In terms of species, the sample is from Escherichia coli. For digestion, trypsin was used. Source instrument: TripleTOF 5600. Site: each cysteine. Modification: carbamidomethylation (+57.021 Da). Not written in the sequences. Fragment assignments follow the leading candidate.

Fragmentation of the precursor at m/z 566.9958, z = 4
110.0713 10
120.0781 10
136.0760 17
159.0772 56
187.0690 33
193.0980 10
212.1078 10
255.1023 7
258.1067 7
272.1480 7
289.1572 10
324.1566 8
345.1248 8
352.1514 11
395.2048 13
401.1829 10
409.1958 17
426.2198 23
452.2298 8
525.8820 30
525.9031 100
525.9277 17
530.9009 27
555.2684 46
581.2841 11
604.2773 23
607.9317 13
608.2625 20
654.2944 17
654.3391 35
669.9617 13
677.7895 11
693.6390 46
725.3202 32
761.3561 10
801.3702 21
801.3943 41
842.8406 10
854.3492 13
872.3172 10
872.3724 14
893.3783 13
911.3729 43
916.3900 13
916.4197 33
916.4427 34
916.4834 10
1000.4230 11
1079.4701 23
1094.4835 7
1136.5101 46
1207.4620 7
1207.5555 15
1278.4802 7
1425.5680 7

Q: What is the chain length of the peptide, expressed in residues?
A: It contains 21 residues.

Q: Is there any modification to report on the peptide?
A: Yes. On the peptide: oxidation on M11.

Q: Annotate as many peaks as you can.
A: {"289.16": "y(2) +NR", "426.22": "y(3) +H", "555.27": "y(4) +E", "654.34": "y(5) +V", "801.39": "y(6) +F", "916.42": "y(7) +D", "1079.47": "y(8) +Y", "1136.51": "y(9) +G", "1207.56": "y(10) +A", "604.28": "y(10)^2", "677.79": "y(11)^2 +M[Oxidation]", "842.84": "y(15)^2", "607.93": "y(16)^3 +H", "669.96": "y(18)^3 +SV", "693.64": "y(19)^3 +A", "187.07": "b(2) +DA", "258.11": "b(3) +A", "854.35": "b(9)", "911.37": "b(10) +G", "409.20": "y(3)-NH3", "893.38": "b(10)-H2O", "159.08": "a(2)", "110.07": "immonium H", "120.08": "immonium F", "136.08": "immonium Y", "608.26": "y(16)^3 iso1"}

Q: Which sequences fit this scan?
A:
  DAASVHGESGM[Oxidation]AGYDFVEHNR (near certain)

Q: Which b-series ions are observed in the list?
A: b2, b3, b9 and b10.

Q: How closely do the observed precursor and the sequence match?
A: Against the calculated m/z of 566.9961, the error is -0.5 ppm.

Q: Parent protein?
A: Non-specific ribonucleoside hydrolase RihC (rihC, Q8XA41), residues 76 to 96.